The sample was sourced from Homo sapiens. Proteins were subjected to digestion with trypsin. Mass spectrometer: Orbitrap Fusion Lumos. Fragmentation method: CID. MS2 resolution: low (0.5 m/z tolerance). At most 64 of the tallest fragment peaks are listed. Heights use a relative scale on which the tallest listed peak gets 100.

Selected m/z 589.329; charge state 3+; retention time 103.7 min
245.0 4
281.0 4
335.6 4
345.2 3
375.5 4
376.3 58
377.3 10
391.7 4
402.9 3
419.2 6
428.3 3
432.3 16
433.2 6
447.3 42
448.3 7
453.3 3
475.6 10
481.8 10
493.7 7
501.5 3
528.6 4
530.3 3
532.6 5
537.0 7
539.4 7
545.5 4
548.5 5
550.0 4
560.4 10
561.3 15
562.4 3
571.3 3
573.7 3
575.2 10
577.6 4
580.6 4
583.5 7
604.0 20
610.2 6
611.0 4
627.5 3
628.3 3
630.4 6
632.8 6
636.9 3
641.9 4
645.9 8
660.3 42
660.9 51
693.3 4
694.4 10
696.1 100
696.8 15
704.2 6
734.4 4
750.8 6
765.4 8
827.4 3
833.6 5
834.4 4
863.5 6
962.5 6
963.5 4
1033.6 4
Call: [TMT6plex]-N[Deamidated]GYQGLVDELAK[TMT6plex], probable
Matched intensity: 52%; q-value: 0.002; Protein match: Ras GTPase-activating-like protein IQGAP3 (IQGAP3, Q86VI3); Neutral mass: 1764.965 Da
Fragment matches:
m/z 696.1: b11^2+
m/z 376.3: y1
m/z 660.3: b10^2+
m/z 447.3: y2
m/z 604.0: b9^2+
m/z 432.3: b6^2+
m/z 377.3: y1 13C
m/z 560.4: y3
m/z 481.8: b7^2+
m/z 448.3: y2 13C
m/z 962.5: b7
m/z 863.5: b6
m/z 693.3: b4
m/z 963.5: b7 13C
m/z 345.2: b1